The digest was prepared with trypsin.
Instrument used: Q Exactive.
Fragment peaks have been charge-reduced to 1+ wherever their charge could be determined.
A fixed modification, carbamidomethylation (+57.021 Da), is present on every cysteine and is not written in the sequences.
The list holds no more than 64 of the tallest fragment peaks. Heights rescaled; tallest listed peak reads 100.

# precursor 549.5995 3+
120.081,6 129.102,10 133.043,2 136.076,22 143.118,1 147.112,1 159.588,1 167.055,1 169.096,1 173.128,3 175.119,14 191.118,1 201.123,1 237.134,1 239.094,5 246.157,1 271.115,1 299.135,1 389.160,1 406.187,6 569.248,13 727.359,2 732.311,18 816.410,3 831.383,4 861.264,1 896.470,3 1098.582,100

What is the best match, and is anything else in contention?
SLKAEDTAVYYCAR, probability 99%

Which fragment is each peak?
  133.043 Imm-C(cam)
  136.076 Imm-Y
  173.128 a2
  175.119 y1
  201.123 b2
  246.157 y2
  389.160 y3-NH3
  406.187 y3
  569.248 y4
  727.359 b7-H2O
  732.311 y5
  816.410 b8
  831.383 y6